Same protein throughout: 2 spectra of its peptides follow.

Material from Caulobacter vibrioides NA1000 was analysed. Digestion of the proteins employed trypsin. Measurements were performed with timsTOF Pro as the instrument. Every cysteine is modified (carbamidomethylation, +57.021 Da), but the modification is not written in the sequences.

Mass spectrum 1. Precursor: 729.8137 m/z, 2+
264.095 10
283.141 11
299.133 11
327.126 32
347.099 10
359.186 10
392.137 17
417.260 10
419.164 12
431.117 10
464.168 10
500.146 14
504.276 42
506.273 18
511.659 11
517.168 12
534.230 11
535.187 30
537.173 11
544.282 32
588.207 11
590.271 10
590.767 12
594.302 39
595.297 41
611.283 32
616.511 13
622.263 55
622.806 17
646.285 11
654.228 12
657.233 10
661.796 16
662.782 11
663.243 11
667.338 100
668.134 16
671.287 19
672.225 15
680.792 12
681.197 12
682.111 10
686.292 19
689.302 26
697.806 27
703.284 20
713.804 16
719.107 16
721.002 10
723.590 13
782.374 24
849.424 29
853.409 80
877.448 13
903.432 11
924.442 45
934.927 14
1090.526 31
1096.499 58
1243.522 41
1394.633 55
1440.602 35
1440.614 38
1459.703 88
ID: SQM(ox)GDAADYSEIR [0.99]
Fragment annotation:
299.133 b3-CH4SO
504.276 y4
517.168 b5-H2O
535.187 b5
588.207 b6-H2O
590.271 y11-CH4SO++
590.767 y11-CH4SO++ M+1
622.263 y11++
667.338 y5
686.292 y12++
782.374 y6
853.409 y7
924.442 y8
1096.499 y10
1243.522 y11

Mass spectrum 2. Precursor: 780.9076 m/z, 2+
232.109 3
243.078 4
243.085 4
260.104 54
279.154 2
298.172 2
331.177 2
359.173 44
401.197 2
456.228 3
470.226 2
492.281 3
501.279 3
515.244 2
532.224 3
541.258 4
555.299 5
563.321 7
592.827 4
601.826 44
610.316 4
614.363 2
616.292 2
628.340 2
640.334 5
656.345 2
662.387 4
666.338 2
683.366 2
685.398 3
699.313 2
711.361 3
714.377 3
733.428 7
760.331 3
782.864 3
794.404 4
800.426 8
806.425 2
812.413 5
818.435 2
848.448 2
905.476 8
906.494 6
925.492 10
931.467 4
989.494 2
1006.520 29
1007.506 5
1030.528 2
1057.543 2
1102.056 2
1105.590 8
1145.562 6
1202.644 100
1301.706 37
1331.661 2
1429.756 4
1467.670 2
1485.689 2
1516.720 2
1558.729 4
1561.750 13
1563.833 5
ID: MQVPVTGDAVATLMK [0.99]
Fragment annotation:
232.109 a2
243.078 b2-NH3
260.104 b2
331.177 a3
359.173 b3
456.228 b4
470.226 internal-PVTGD
492.281 y4
541.258 internal-PVTGDA
555.299 b5
563.321 y5
592.827 y12-H2O++
601.826 y12++
656.345 b6
662.387 y6
733.428 y7
848.448 y8
905.476 y9
989.494 y10-NH3
1006.520 y10
1105.590 y11
1202.644 y12
1301.706 y13
1429.756 y14

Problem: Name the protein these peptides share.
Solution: Probable transcriptional regulatory protein CCNA_03352 (CCNA_03352, B8H462).

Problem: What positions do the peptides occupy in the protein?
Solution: SQMGDAADYSEIR (73-85), MQVPVTGDAVATLMK (208-222).

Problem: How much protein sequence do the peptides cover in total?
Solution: 28 of 251 residues; coverage 11%.